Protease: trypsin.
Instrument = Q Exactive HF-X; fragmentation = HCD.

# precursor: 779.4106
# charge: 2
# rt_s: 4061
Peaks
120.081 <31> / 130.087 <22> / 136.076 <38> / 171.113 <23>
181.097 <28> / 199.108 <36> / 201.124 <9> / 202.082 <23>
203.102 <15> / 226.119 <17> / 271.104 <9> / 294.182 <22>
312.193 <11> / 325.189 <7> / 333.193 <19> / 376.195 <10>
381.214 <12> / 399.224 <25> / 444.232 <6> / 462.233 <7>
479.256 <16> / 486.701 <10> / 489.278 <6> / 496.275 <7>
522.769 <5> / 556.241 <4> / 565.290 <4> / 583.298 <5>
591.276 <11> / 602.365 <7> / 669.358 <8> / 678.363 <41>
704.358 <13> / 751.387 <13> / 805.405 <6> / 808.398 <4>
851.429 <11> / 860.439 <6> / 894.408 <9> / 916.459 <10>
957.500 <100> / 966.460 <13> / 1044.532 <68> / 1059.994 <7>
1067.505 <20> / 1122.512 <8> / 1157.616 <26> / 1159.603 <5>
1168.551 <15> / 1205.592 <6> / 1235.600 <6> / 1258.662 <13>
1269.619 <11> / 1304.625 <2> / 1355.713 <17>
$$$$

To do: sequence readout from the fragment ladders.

The precursor at m/z 779.4106, charge 2+, has a neutral mass of 1556.807 Da.

From the C-terminus, the y series, with water plus one proton (19.018) as its origin:
y ion 376.195: +357.177 = an unassigned stretch
y ion 489.278: +113.083 = L/I
y ion 602.365: +113.087 = L/I
y ion 860.439: +258.074 = tentatively E + E
y ion 957.500: +97.061 = P
y ion 1044.532: +87.032 = S
y ion 1157.616: +113.084 = L/I
y ion 1258.662: +101.046 = T
y ion 1355.713: +97.051 = P
MH+ minus the last y ion: 202.10 = tentatively T + T

From these steps alone: <gap 202.10>PTLSP<gap 258.074>LL<gap 357.177>. L is written for L/I.

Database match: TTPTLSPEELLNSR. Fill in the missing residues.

- TT: calculated 202.095, observed 202.10
- EE: calculated 258.085, observed 258.074
- NSR: calculated 357.176, observed 357.177
The whole peptide comes to 1556.805 Da, against 1556.807 measured.

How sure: confident
Fragment ions: 957.500 (y8), 1044.532 (y9), 678.363 (y12^2+), 1157.616 (y10), 399.224 (internal-PTLS), 294.182 (internal-PTL-18), 1355.713 (y12), 479.256 (y8^2+), 203.102 (b2), 1258.662 (y11), 312.193 (internal-PTL), 376.195 (y3), 669.358 (y12-18^2+), 602.365 (y5), 496.275 (b5-18), 489.278 (y4), 860.439 (y7), 522.769 (y9^2+)